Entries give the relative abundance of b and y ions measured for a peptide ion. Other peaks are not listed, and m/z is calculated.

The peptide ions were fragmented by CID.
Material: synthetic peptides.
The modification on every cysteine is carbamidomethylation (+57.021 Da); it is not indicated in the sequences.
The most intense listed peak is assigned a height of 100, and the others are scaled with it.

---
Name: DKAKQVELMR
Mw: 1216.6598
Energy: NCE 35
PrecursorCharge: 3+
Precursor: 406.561
mass_to_charge: [388.210, 487.776, 419.243, 548.286, 452.258, 175.119, 647.354, 400.219, 306.159, 443.261, 335.698, 775.413, 315.166, 551.824, 244.129, 324.181, 522.281, 571.320, 286.164, 210.125, 158.087, 222.134, 670.388, 799.431, 903.508, 153.583, 912.515]
relInt: [100, 12, 5, 5, 2, 2, 2, 2, 2, 2, 1, 1, 1, 1, 1, 1, 1, 1, 1, 1, 1, 1, 1, 1, 1, 1, 1]
annotation: ["y6++", "y8++", "y3+", "y4+", "y7++", "y1+", "y5+", "b7++", "y2+", "b4+", "b6++", "y6+", "b3+", "y9++", "b2+", "y5++", "b9++", "b5+", "b5++", "y3++", "b3++", "b4++", "b6+", "b7+", "y7+", "y2++", "b8+"]

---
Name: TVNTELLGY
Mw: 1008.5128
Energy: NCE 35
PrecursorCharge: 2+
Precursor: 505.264
mass_to_charge: [771.425, 239.103, 828.446, 182.081, 352.187, 658.341, 465.271, 545.257, 594.313, 416.214, 695.361, 809.404, 315.166, 201.123, 908.472]
relInt: [100, 86, 79, 63, 61, 55, 52, 38, 13, 12, 10, 7, 5, 3, 1]
annotation: ["b7+", "y2+", "b8+", "y1+", "y3+", "b6+", "y4+", "b5+", "y5+", "b4+", "y6+", "y7+", "b3+", "b2+", "y8+"]

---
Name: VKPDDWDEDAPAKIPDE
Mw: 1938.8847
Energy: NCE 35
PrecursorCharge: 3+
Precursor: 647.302
mass_to_charge: [385.208, 790.883, 769.409, 586.249, 1171.490, 360.140, 856.868, 550.730, 896.923, 734.341, 672.356, 420.727, 839.410, 634.775, 601.319, 840.446, 1100.453, 473.224, 985.426, 670.294, 263.087, 228.171, 555.277, 955.473, 693.315, 493.217, 856.384, 741.357, 428.695, 600.275, 478.240, 440.250, 371.182, 808.342, 1084.516, 325.223, 750.828, 1339.580, 278.142, 301.163, 1467.675, 1580.759, 1385.622, 1268.543]
relInt: [100, 97, 89, 54, 31, 26, 24, 15, 15, 13, 10, 9, 7, 7, 7, 6, 5, 4, 4, 3, 3, 3, 3, 3, 3, 2, 2, 2, 2, 1, 1, 1, 1, 1, 1, 1, 1, 1, 1, 1, 1, 1, 1, 1]
annotation: ["y7++", "b14++", "y7+", "b10++", "b10+", "y3+", "y15++", "b9++", "b16++", "b13++", "y6+", "y8++", "b15++", "b11++", "y5+", "y8+", "b9+", "y4+", "b8+", "b12++", "y2+", "b2+", "b5+", "y9+", "y12++", "b8++", "b7+", "b6+", "b7++", "y11++", "y9++", "b4+", "b6++", "y14++", "y10+", "b3+", "y13++", "b12+", "b5++", "y5++", "b13+", "b14+", "y12+", "b11+"]

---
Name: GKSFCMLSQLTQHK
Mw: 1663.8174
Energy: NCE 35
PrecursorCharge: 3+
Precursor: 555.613
mass_to_charge: [740.358, 513.278, 626.362, 696.842, 841.453, 759.863, 824.379, 623.308, 421.230, 186.124, 711.295, 754.421, 412.230, 412.693, 804.405, 1039.470, 627.305, 284.172, 456.209, 477.772, 520.239, 420.224, 580.255, 954.537, 911.411, 313.685, 1085.577, 273.156, 576.781, 356.151, 691.334, 257.143, 290.631, 1152.554, 1381.660, 1253.602, 1245.608]
relInt: [100, 18, 14, 11, 10, 9, 9, 8, 7, 6, 6, 5, 4, 4, 4, 3, 3, 3, 2, 2, 2, 2, 2, 2, 2, 2, 1, 1, 1, 1, 1, 1, 1, 1, 1, 1, 1]
annotation: ["y12++", "y4+", "y5+", "y11++", "y7+", "b13++", "b7+", "y10++", "y7++", "b2+", "b6+", "y6+", "y3+", "b7++", "y13++", "b9+", "b11++", "y2+", "b8++", "y8++", "b9++", "b4+", "b5+", "y8+", "b8+", "y5++", "y9+", "b3+", "b10++", "b6++", "b12++", "y4++", "b5++", "b10+", "b12+", "b11+", "y10+"]

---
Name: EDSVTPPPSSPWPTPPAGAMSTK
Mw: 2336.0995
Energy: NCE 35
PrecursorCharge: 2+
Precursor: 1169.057
mass_to_charge: [903.448, 859.434, 1805.889, 1340.667, 953.972, 1057.535, 1478.680, 1280.579, 1427.699, 1708.836, 997.447, 854.922, 1611.784, 910.415, 1047.022, 466.233, 806.395, 960.482, 594.292, 1243.614, 1906.937, 1514.731, 532.225, 1743.822, 1104.536, 1871.881, 1800.844, 762.381, 823.383, 1094.500, 629.278, 537.270, 665.329, 714.353, 1377.632, 1003.506, 726.330, 1672.785, 529.271, 431.177, 1575.733, 335.193]
relInt: [100, 14, 12, 10, 9, 9, 7, 4, 4, 3, 3, 2, 2, 1, 1, 1, 1, 1, 1, 1, 1, 1, 1, 1, 1, 1, 1, 1, 1, 1, 1, 1, 1, 1, 1, 1, 1, 1, 1, 1, 1, 1]
annotation: ["y18++", "y9+", "y18+", "y13+", "y19++", "y11+", "b14+", "b12+", "y14+", "y17+", "b10+", "y17++", "y16+", "b9+", "y21++", "y4+", "y16++", "y10+", "y6+", "y12+", "y19+", "y15+", "b5+", "b17+", "y22++", "b19+", "b18+", "y8+", "b8+", "b11+", "b6+", "y5+", "y7+", "y14++", "b13+", "y20++", "b7+", "b16+", "y11++", "b4+", "b15+", "y3+"]

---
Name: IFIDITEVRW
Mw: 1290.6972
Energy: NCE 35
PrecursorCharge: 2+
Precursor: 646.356
mass_to_charge: [690.357, 1031.552, 918.468, 544.311, 1087.615, 261.160, 361.198, 489.271, 460.267, 589.309, 602.355, 803.441, 931.513, 832.445, 703.403, 374.244, 516.280, 205.097, 1178.620, 402.224]
relInt: [100, 80, 61, 50, 46, 43, 38, 36, 35, 34, 33, 24, 17, 12, 10, 10, 9, 9, 4, 1]
annotation: ["y5+", "y8+", "y7+", "b9++", "b9+", "b2+", "y2+", "b4+", "y3+", "y4+", "b5+", "y6+", "b8+", "b7+", "b6+", "b3+", "y8++", "y1+", "y9+", "y6++"]

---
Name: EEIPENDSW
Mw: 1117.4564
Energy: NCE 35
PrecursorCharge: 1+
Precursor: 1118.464
mass_to_charge: [747.294, 860.378, 914.374, 712.315, 827.342, 521.199, 598.272, 989.421, 650.242, 469.229, 372.177, 407.156]
relInt: [100, 11, 5, 2, 2, 1, 1, 1, 1, 1, 1, 1]
annotation: ["y6+", "y7+", "b8+", "b6+", "b7+", "y4+", "b5+", "y8+", "y5+", "b4+", "b3+", "y3+"]

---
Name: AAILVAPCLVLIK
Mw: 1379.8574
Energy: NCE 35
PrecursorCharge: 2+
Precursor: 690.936
mass_to_charge: [842.517, 913.554, 539.355, 468.318, 1012.622, 369.250, 1234.759, 619.899, 256.166, 563.357, 1008.591, 1125.706, 373.236, 373.281, 1121.675, 472.349, 909.523, 260.197, 745.464, 655.417, 636.408, 457.281, 506.815, 585.433, 1238.791, 421.762, 796.439]
relInt: [100, 97, 58, 40, 39, 22, 20, 12, 11, 9, 9, 8, 8, 8, 4, 3, 3, 2, 2, 1, 1, 1, 1, 1, 1, 1, 1]
annotation: ["y7+", "y8+", "b6+", "b5+", "y9+", "b4+", "b12+", "y11++", "b3+", "y10++", "b10+", "y10+", "y6++", "y3+", "b11+", "y4+", "b9+", "y2+", "y6+", "y12++", "b7+", "y8++", "y9++", "y5+", "y11+", "y7++", "b8+"]

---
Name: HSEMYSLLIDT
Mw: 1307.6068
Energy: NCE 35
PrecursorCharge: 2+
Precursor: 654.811
mass_to_charge: [595.282, 537.768, 1074.529, 961.445, 481.226, 848.361, 461.261, 235.092, 348.177, 574.345, 1189.556, 485.181, 735.277, 424.684, 648.245, 824.440, 368.142, 354.141, 661.377, 1171.555, 955.480, 225.098]
relInt: [100, 43, 22, 21, 18, 8, 6, 6, 4, 4, 3, 3, 2, 2, 2, 2, 1, 1, 1, 1, 1, 1]
annotation: ["b10++", "b9++", "b9+", "b8+", "b8++", "b7+", "y4+", "y2+", "y3+", "y5+", "b10+", "b4+", "b6+", "b7++", "b5+", "y7+", "b6++", "b3+", "y6+", "y10+", "y8+", "b2+"]

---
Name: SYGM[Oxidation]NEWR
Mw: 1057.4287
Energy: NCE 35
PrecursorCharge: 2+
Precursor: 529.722
mass_to_charge: [808.341, 361.198, 251.103, 604.284, 404.674, 486.206, 455.159, 751.319, 698.245, 490.241, 175.119, 884.324, 308.124, 569.202, 376.163, 302.646, 971.404]
relInt: [100, 19, 18, 12, 11, 10, 6, 6, 5, 5, 4, 4, 3, 1, 1, 1, 1]
annotation: ["y6+", "y2+", "b2+", "y4+", "y6++", "y7++", "b4+", "y5+", "b6+", "y3+", "y1+", "b7+", "b3+", "b5+", "y5++", "y4++", "y7+"]

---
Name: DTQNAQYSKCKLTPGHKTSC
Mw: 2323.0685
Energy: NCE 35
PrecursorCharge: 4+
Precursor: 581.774
mass_to_charge: [703.339, 660.652, 786.356, 393.682, 716.016, 556.273, 217.082, 495.223, 752.374, 316.645, 530.221, 644.810, 545.931, 833.906, 689.304, 653.323, 662.801, 632.282, 719.343, 501.918, 179.048, 598.754, 598.959, 444.206, 687.006, 887.404, 846.904, 769.867, 564.939, 459.183, 708.858, 737.021, 266.081, 513.580, 658.279, 430.209, 345.140, 345.155, 442.203, 472.908, 897.935, 1000.488, 933.453, 500.748, 230.439, 367.128, 821.342, 908.374, 248.115, 1036.469, 1196.500, 990.475, 376.866, 979.481, 334.168, 818.393, 1288.614, 915.434, 1538.727, 1073.521, 1324.595]
relInt: [100, 72, 36, 33, 31, 26, 14, 12, 10, 10, 9, 9, 9, 8, 8, 8, 7, 7, 7, 7, 7, 6, 6, 6, 6, 5, 5, 4, 4, 4, 4, 4, 4, 4, 3, 3, 3, 3, 3, 3, 3, 3, 3, 2, 2, 2, 1, 1, 1, 1, 1, 1, 1, 1, 1, 1, 1, 1, 1, 1, 1]
annotation: ["y18+++", "y17+++", "y7+", "y7++", "b19+++", "y14+++", "b2+", "y4+", "y13++", "y5++", "b5+", "y11++", "b14+++", "y14++", "y6+", "b17+++", "b11++", "y5+", "b12++", "y13+++", "y1+", "b10++", "y15+++", "y8++", "b18+++", "y8+", "b15++", "b13++", "b15+++", "b4+", "y12++", "y19+++", "y2+", "b13+++", "b6+", "y11+++", "b3+", "y6++", "b11+++", "y12+++", "y15++", "y9+", "y16++", "y9++", "y6+++", "y3+", "b7+", "b8+", "y4++", "b9+", "b10+", "y17++", "y10+++", "b17++", "y9+++", "b14++", "y11+", "b16++", "b13+", "b19++", "b11+"]